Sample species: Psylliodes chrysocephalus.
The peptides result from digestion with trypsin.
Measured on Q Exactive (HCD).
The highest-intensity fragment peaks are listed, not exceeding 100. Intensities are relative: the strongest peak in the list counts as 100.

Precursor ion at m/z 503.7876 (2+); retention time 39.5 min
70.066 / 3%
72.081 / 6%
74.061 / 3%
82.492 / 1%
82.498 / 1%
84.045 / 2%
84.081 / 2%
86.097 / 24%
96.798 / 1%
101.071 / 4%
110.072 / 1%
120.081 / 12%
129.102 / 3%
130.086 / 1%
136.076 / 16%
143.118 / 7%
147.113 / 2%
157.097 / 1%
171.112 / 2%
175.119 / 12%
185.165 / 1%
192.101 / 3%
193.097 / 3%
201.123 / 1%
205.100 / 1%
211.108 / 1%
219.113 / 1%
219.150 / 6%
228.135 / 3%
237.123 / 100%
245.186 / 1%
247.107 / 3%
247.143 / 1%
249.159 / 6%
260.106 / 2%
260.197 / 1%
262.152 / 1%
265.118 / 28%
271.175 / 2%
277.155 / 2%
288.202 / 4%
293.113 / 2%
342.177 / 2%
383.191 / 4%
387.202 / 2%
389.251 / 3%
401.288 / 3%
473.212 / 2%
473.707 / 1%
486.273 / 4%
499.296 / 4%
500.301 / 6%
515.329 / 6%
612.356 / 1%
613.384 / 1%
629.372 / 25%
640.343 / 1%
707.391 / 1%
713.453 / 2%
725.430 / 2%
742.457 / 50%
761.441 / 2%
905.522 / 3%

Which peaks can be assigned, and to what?
237.123 -> a2, 742.457 -> y6, 265.118 -> b2, 629.372 -> y5, 86.097 -> Imm-L/I, 136.076 -> Imm-Y, 175.119 -> y1, 515.329 -> y4, 249.159 -> int. YL-CO, 288.202 -> y2, 74.061 -> a1, 905.522 -> y7, 228.135 -> int. LN, 247.107 -> b2-H2O, 401.288 -> y3, 271.175 -> y2-NH3, 342.177 -> int. LNN, 725.430 -> y6-NH3, 277.155 -> int. YL

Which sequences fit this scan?
TYLNNLLR
Certainty: 99%
Other candidates: -

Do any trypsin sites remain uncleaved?
No, none.